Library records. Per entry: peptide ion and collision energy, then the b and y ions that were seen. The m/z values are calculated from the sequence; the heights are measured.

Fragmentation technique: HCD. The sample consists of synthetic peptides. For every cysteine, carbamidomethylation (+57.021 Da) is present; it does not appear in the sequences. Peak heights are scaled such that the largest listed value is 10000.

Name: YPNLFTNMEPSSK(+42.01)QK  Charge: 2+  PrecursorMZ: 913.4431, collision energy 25
147.113=500 y1
261.123=1100 b2
275.171=600 y2
375.166=2100 b3
445.277=500 y3
488.250=6001 b4
532.309=500 y4
635.319=2400 b5
716.394=10000 y6
736.366=800 b6
783.385=500 y13 2+
831.911=4800 y14 2+
845.436=3201 y7
850.409=1100 b7
976.477=2500 y8
981.450=600 b8
1090.520=3000 y9
1110.492=3899 b9
1191.567=7598 y10
1338.636=6899 y11
1451.720=1300 y12
1551.715=400 b13
1565.763=1300 y13

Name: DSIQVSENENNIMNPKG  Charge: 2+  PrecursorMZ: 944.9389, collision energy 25
203.066=395 b2
204.134=1184 y2
301.187=10000 y3
316.150=1974 b3
415.230=5659 y4
444.209=5791 b4
543.277=4080 b5
546.270=3420 y5
630.309=526 b6
659.354=921 y6
759.352=395 b7
773.397=921 y7
787.367=2106 y14 2+
843.909=658 y15 2+
873.395=263 b8
887.440=1842 y8
1002.437=526 b9
1016.483=1053 y9
1116.480=395 b10
1130.526=2500 y10
1230.523=395 b11
1259.568=1578 y11
1343.607=658 b12
1346.600=6313 y12
1445.669=1974 y13
1588.691=263 b14

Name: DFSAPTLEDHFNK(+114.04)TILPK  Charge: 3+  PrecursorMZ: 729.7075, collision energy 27
147.113=100 y1
244.166=2500 y2
263.103=2000 b2
350.135=1200 b3
357.250=600 y3
421.172=100 b4
571.381=100 y5
606.348=200 y9 2+
663.862=200 y10 2+
728.383=300 y11 2+
784.925=600 y12 2+
835.449=800 y13 2+
883.975=10000 y14 2+
919.494=1899 y15 2+
927.562=200 y7
963.010=5801 y16 2+
1074.631=200 y8
1211.690=300 y9
1326.716=200 y10
1455.759=100 y11

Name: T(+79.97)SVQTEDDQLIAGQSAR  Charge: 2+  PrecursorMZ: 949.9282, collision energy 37
175.119=1700 y1
246.156=700 y2
333.188=1899 y3
461.247=700 y4
518.268=4900 y5
589.305=10000 y6
702.389=5400 y7
815.473=3701 y8
943.532=5098 y9
1058.559=3701 y10
1173.586=4099 y11
1302.628=3401 y12
1403.676=4199 y13
1531.735=2400 y14

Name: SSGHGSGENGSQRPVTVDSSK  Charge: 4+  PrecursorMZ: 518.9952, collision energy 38
147.113=6602 y1
175.071=2300 b2
234.145=6001 y2
268.140=1100 y5 2+
318.664=300 y6 2+
321.177=10000 y3
350.138=900 b8 2+
369.152=3101 b4
407.160=600 b9 2+
416.724=400 y8 2+
426.173=2700 b5
435.670=400 b10 2+
436.204=7300 y4
494.775=1300 y9 2+
513.205=1801 b6
535.272=3101 y5
558.804=4700 y10 2+
570.227=3999 b7
602.320=4700 y11 2+
614.629=400 y18 3+
621.266=500 b13 2+
630.831=7500 y12 2+
636.320=4900 y6
687.852=3899 y13 2+
699.269=5098 b8
780.884=300 y15 2+
824.400=300 y16 2+
832.441=2700 y8
852.911=700 y17 2+
870.334=300 b10
988.542=300 y9

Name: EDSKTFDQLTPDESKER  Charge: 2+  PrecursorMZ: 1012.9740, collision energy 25
648.331=2000 y5
823.347=3000 b7
860.411=6001 y7
890.939=10000 y15 2+
961.458=3999 y8
1064.490=1000 b9
1074.543=2000 y9
1165.537=2000 b10
1202.601=3000 y10
1317.628=1000 y11

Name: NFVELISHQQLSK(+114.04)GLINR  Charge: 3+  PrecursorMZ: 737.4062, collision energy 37
175.119=3201 y1
262.119=9399 b2
289.162=2800 y2
361.187=5498 b3
402.246=2800 y3
451.264=700 y7 2+
490.230=1000 b4
515.330=1400 y4
572.352=9302 y5
704.394=4199 y11 2+
747.910=3000 y12 2+
804.452=1600 y13 2+
814.489=3501 y6
860.995=1400 y14 2+
901.521=10000 y7
925.516=2200 y15 2+
975.050=1899 y16 2+
1014.605=6602 y8
1048.584=500 y17 2+
1142.664=8599 y9
1270.723=8599 y10
1407.781=2400 y11
1494.814=4199 y12
1607.898=800 y13

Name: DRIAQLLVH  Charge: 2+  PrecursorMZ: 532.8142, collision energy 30
156.077=10000 y1
255.145=2600 y2
272.135=200 b2
292.661=200 b5 2+
349.203=600 b6 2+
368.229=300 y3
405.745=300 b7 2+
456.257=200 b4
475.301=1600 y8 2+
481.313=200 y4
584.315=800 b5
680.409=100 y6
697.399=2000 b6
793.493=200 y7
810.483=3601 b7
909.552=6001 b8

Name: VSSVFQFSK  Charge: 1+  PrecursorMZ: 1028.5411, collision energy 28
147.113=800 y1
187.108=500 b2
234.145=1300 y2
274.140=1400 b3
373.208=1801 b4
381.213=5298 y3
509.272=6802 y4
520.277=2100 b5
648.335=2700 b6
656.340=10000 y5
755.409=1801 y6
795.404=2800 b7
842.441=2500 y7
929.473=1000 y8

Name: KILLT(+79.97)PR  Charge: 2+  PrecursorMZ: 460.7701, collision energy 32
175.119=900 y1
242.186=600 b2
272.172=10000 y2
355.270=400 b3
453.186=300 y3
566.270=600 y4
679.354=3101 y5
792.438=1100 y6

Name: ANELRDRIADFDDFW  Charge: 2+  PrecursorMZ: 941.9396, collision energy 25
205.097=200 y1
352.166=200 y2
520.286=200 b9 2+
577.799=5601 b10 2+
584.315=200 b5
651.333=200 b11 2+
699.342=800 b6
708.847=4700 b12 2+
729.288=300 y5
766.360=10000 b13 2+
784.878=1100 y12 2+
839.895=700 b14 2+
849.400=600 y13 2+
1154.591=300 b10
1184.537=600 y9
1299.564=100 y10